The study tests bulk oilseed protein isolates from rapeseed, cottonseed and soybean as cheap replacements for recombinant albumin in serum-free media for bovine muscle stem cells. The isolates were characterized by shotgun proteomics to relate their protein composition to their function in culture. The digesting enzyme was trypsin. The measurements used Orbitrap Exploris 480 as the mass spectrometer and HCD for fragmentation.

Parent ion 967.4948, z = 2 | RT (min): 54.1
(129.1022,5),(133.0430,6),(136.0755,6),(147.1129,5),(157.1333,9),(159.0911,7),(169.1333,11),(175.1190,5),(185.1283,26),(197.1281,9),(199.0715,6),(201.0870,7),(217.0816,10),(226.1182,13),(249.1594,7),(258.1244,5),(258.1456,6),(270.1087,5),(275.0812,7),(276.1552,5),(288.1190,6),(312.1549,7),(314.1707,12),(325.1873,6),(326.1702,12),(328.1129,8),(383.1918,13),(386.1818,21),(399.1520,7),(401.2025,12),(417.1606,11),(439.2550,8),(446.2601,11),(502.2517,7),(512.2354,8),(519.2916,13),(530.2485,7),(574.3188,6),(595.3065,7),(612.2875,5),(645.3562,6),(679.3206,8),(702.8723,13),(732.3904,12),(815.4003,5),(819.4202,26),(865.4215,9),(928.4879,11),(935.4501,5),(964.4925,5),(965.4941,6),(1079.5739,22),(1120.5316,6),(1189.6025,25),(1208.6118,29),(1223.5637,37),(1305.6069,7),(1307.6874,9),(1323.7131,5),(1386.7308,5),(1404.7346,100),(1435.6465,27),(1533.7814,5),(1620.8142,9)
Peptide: IAESEPVELFSSAQGIEK - 99%
Mods: none; Chemical formula: C85H136N20O31; Error: +3.6 ppm; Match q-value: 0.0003; Precursor neutral mass: 1932.975 Da
Marked peaks:
129.1022: y1-18
147.1129: y1
157.1333: a2
169.1333: int. PV-28
185.1283: b2
197.1281: int. PV
199.0715: int. ES-18
201.0870: int. AE
217.0816: int. ES
258.1456: y2-18
270.1087: int. AES-18
276.1552: y2
288.1190: int. AES
314.1707: b3
326.1702: int. EPV
383.1918: b4-18
401.2025: b4
417.1606: int. AESE
439.2550: int. PVEL
446.2601: y4
502.2517: a5
512.2354: b5-18
530.2485: b5
574.3188: y5
645.3562: y6
702.8723: y13^2+
732.3904: y7
819.4202: y8
1079.5739: y10
1208.6118: y11
1307.6874: y12
1386.7308: y13-18
1404.7346: y13
1533.7814: y14
1620.8142: y15
Another precursor seems to contribute: WAQLPDPGEQYPTFER (2+, m/z 967.46): y1 175.1190, b2 258.1244, b3 386.1818, b8 865.4215, y10 1223.5637, y12 1435.6465